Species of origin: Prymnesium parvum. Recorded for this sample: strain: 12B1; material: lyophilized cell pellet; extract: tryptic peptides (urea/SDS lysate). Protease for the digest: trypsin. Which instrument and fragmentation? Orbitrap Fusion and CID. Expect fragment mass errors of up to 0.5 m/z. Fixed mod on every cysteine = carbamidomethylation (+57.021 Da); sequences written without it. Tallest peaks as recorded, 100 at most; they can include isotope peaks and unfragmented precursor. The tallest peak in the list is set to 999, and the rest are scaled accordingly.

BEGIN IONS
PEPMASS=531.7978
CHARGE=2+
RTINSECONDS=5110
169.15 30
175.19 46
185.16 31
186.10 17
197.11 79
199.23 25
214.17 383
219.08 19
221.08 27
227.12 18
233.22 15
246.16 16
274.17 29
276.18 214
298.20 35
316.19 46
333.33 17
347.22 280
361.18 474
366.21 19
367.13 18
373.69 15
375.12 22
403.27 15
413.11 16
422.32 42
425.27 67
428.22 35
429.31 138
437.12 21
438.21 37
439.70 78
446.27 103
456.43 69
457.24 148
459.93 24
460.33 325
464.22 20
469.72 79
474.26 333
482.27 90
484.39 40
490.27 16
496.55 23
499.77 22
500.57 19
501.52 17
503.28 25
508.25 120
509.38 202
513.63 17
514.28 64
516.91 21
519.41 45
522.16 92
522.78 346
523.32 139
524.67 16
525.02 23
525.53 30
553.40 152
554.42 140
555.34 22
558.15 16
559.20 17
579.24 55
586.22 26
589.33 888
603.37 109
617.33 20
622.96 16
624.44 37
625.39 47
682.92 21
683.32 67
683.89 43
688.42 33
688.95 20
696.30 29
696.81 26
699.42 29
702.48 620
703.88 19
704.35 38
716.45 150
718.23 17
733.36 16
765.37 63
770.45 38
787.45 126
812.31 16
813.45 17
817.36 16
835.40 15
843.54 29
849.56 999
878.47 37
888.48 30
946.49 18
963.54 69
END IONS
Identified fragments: y1 at 175.19, y2 at 276.18, y3 at 347.22, y4 at 460.33, y5 at 589.33, y6 at 702.48, y7 at 849.56, y7++ at 425.27, y8 at 963.54, y8++ at 482.27, b2 at 214.17, b3 at 361.18, b4 at 474.26, b5 at 603.37, b6 at 716.45, b7 at 787.45, b8 at 888.48, b2-NH3 at 197.11, b4-NH3 at 457.24, b5-NH3 at 586.22, b6-NH3 at 699.42, b7-NH3 at 770.45, a4 at 446.27, a6 at 688.42, precursor-H2O++ at 522.78
Assignment: VNFIEIATR (0.99)
Mods: none
Share of listed intensity explained: 67%
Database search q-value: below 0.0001
Neutral mass: 1061.581 Da
Order not shown by the fragments: none